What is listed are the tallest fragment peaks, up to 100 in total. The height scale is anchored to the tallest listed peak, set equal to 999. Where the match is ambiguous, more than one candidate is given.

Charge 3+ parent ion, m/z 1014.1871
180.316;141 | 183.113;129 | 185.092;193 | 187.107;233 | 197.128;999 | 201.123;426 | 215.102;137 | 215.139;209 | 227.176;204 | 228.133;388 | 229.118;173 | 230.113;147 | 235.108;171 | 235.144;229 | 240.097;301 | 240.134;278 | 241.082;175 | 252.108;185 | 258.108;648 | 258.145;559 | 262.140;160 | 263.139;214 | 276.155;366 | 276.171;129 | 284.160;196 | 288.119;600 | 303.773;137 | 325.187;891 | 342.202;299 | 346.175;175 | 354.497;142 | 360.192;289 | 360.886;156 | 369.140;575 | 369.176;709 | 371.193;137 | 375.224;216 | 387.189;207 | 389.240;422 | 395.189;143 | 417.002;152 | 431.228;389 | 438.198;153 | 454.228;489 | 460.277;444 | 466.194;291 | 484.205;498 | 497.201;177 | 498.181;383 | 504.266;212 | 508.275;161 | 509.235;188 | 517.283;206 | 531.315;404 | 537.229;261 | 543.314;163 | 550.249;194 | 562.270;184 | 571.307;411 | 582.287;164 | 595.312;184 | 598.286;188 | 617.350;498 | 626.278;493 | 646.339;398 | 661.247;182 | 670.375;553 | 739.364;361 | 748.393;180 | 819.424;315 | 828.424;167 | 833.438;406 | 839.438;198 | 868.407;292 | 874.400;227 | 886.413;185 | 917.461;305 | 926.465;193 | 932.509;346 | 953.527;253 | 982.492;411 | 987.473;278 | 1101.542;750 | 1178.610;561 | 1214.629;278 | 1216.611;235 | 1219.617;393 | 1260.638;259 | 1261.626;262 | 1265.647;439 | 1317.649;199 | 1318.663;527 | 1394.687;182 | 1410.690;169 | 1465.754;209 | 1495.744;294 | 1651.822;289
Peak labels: 262.140 = y2 +DK, 375.224 = y3 +L, 504.266 = y4 +E, 617.350 = y5 +L, 748.393 = y6 +M, 819.424 = y7 +A, 982.492 = y8 +Y, 1178.610 = y10 +PV, 1265.647 = y11 +S, 1394.687 = y12 +E, 1495.744 = y13 +T, 1651.822 = y15 +GV, 229.118 = b2 +DL, 571.307 = b5 +KDV, 670.375 = b6 +V, 833.438 = b7 +Y, 932.509 = b8 +V, 517.283 = b9++ +T, 1219.617 = b11 +AD, 739.364 = y13-H2O++, 454.228 = b4-H2O, 508.275 = b9-H2O++, 1260.638 = b24-NH3++, 201.123 = a2, 543.314 = a5, 228.133 = internal-VAG, 240.134 = internal-GVT-H2O, 258.145 = internal-GVT, 284.160 = internal-SPV, 288.119 = internal-TAD, 360.192 = internal-PVY, 387.189 = internal-VTAD, 431.228 = internal-PVYA, 562.270 = internal-PVYAM
Proposed peptides: {"DLKDVVYVTADVAGVTESPVYAMLELDK": "99%"}
Monoisotopic mass: 3039.5362 Da
Error: +1.1 ppm
Share of listed intensity explained: 38%
Protein: AcrB/AcrD/AcrF family protein (CT2047, Q8KAV4)
Location: 840-867
Species: Chlorobaculum tepidum
Neutral mass: 3039.539 Da
Residues the ladder does not order: D1-L2, K3-V5, A10-D11, V12-A13, G14-V15, P19-V20, D27-K28

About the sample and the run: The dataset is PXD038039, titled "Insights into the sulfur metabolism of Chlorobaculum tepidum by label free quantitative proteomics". Source organism: Chlorobaculum tepidum TLS. Recorded for this sample: material: whole cell lysate; time: 20 hours post incubation. The enzyme used for digestion was trypsin. Method used for fragmentation: HCD.